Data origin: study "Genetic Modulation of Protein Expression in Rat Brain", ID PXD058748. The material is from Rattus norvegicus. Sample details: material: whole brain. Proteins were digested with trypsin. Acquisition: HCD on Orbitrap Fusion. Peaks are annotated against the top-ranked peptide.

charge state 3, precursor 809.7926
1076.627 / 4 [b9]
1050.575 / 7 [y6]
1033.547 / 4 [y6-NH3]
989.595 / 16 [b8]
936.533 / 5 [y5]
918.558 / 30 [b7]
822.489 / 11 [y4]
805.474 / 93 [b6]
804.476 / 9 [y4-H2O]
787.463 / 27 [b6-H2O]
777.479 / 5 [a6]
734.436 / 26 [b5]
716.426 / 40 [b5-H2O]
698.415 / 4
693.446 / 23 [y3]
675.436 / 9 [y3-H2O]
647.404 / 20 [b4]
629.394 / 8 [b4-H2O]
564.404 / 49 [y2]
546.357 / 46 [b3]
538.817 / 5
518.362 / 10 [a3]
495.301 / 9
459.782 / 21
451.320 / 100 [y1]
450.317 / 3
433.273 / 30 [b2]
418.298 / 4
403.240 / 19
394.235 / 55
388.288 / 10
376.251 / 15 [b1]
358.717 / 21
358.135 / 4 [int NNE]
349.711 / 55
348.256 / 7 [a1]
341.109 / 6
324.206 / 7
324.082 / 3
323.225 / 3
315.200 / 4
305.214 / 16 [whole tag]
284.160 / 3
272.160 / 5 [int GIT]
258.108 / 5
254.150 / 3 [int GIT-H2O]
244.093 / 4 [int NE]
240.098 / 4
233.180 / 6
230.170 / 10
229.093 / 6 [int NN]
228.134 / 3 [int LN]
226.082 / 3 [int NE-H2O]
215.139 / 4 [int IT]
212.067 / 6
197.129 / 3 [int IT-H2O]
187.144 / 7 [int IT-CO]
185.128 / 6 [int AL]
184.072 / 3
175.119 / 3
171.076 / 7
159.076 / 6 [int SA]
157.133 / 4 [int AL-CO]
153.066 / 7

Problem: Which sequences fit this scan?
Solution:
- [TMTpro]-AGITSALASSTLNNEELK[TMTpro] (0.99)

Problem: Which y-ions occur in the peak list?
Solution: y1, y2, y3, y4, y5 and y6.